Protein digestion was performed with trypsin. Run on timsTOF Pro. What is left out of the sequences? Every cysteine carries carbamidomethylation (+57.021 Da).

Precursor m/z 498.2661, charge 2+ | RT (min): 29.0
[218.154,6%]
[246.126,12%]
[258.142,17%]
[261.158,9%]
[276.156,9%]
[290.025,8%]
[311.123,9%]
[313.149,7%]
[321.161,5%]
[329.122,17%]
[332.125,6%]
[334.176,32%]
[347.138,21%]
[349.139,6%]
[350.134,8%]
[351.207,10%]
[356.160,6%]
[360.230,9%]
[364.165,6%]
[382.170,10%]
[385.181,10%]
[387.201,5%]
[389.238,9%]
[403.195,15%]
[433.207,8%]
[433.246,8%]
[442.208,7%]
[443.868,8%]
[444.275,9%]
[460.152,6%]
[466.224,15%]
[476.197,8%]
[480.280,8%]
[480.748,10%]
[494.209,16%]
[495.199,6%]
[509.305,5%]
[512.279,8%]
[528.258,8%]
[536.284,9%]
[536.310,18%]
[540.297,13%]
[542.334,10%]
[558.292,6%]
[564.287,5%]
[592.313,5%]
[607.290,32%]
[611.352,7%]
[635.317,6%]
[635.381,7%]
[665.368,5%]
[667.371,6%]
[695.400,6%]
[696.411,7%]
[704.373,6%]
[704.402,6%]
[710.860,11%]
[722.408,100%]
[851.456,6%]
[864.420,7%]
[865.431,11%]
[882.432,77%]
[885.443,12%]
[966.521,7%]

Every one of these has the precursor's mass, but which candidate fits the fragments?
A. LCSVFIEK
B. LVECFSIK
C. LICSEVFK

LCSVFIEK, option A. A count of matched b and y ions gives 7 for A, 1 for B and 3 for C.

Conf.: confident
Fragment annotation:
y2 276.156
y3 389.238
y4 536.310
y5 635.381
y6 722.408
y7 882.432
b5 607.290
y2-H2O 258.142
y6-H2O 704.402
y7-H2O 864.420
y7-NH3^2+ 433.207
b4-H2O 442.208
a2 246.126
int. FI 261.158
int. SVF 334.176
int. CSV 347.138
int. VFI 360.230
int. CSVF 494.209